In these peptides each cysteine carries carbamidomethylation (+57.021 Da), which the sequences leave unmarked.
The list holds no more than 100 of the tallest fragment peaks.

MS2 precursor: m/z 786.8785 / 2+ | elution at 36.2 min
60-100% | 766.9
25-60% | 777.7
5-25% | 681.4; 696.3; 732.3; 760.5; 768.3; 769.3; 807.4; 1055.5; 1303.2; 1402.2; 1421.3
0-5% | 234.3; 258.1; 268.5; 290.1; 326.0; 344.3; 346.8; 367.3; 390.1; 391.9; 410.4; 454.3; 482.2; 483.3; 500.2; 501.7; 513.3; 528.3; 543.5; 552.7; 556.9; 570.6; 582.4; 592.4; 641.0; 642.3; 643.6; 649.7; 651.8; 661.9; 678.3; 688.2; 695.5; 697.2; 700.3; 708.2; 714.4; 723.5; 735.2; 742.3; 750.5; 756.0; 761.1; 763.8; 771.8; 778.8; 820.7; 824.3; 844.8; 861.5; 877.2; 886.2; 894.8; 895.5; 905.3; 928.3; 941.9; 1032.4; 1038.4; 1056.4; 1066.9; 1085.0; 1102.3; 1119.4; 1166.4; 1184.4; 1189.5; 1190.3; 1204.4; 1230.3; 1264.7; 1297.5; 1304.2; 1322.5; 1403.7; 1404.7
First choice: QFLECAQNQSDVK[Label:13C(6)]
Confidence: 99%
PTMs: a heavy SILAC label on K13
Theoretical neutral mass: 1571.7345 Da
Precursor error: +5.0 ppm
Matched intensity: 29%
Measured neutral mass: 1571.742 Da
Residues whose order the peaks leave open: Q1-F2, S10-K13
Assigned peaks:
m/z 454.3: y4
m/z 582.4: y5
m/z 696.3: y6
m/z 824.3: y7
m/z 895.5: y8
m/z 1055.5: y9
m/z 1184.4: y10
m/z 1297.5: y11
m/z 807.4: y7-NH3
m/z 1166.4: y10-H2O
m/z 732.3: b6-NH3
m/z 1102.3: b9-NH3
m/z 1189.5: b10-NH3
m/z 777.7: precursor-H2O++
m/z 697.2: y6 13C
m/z 1056.4: y9 13C

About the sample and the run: Derived from Mus musculus. The sample: strain: TtT/GF; material: cultured cells; silac mix: vehicle (light) and SB431542 TGFβ receptor I inhibitor (heavy); fraction: fraction 3. Proteins were proteolysed with trypsin. The instrument used was LTQ Orbitrap. Fragments were measured at unit resolution, so match them within 0.5 m/z.